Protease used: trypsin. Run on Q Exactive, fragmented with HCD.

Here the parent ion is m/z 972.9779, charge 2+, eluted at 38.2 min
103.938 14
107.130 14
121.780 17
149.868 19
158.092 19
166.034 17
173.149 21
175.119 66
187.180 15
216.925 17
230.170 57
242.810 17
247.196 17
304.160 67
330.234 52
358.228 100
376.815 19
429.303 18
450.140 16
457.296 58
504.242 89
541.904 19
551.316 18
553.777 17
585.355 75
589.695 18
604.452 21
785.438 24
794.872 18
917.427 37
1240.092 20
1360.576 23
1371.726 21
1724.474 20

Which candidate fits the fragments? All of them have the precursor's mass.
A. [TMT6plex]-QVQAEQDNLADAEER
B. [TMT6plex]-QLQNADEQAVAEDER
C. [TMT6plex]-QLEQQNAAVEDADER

Option: A; peptide: [TMT6plex]-QVQAEQDNLADAEER. Matched b and y ions: 8 for A, 4 for B and 3 for C.

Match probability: 0.99
Assigned peaks: 175.119 y1 | 304.160 y2 | 504.242 y4 | 917.427 y8 | 358.228 b1 | 457.296 b2 | 585.355 b3 | 785.438 b5 | 158.092 y1-NH3 | 330.234 a1 | 429.303 a2 | 230.170 cleaved tag